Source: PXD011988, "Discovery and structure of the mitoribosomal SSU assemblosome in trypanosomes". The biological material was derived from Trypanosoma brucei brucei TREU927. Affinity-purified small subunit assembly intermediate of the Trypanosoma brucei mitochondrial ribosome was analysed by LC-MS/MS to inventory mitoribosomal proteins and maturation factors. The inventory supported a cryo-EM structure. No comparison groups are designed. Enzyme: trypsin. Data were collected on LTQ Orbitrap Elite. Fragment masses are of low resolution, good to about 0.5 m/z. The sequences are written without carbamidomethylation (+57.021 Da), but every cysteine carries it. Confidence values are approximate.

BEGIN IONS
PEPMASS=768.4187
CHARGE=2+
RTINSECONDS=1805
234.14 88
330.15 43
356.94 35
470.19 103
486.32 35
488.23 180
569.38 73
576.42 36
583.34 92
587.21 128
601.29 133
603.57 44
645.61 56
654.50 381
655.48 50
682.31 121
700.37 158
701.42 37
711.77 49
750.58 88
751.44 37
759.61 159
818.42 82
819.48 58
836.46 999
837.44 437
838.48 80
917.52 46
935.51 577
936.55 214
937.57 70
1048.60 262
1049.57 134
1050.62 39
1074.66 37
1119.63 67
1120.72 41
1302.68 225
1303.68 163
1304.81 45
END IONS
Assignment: LDTSAIVPYKVDSK (prob. 99%)
Modified residues: none
Formula: C69H114N16O23
Calculated monoisotopic mass: 1534.8243 Da
Mass error: -0.9 ppm
Matched intensity: 85%
Cleavages seen: 9 of 13
Protein: Uncharacterized protein (Tb08.5H5.480, Q57UJ2)
Taxon: Trypanosoma brucei
Neutral mass: 1534.823 Da
Order not fixed by the main ion series: P8-Y9, K10-D12, S13-K14
Peaks accounted for: 836.46: y7; 935.51: y8; 837.44: y7 isotope; 654.50: y12++; 1048.60: y9; 1302.68: b12; 936.55: y8 isotope; 488.23: b5; 1303.68: b12 isotope; 759.61: precursor-H2O++; 700.37: b7; 1049.57: y9 isotope; 601.29: b6; 682.31: b7-H2O; 470.19: b5-H2O; 583.34: b6-H2O; 234.14: y2; 818.42: y7-H2O; 1119.63: y10; 711.77: y13++; 917.52: y8-H2O; 330.15: b3; 1120.72: y10 isotope; 701.42: b7 isotope; 576.42: y5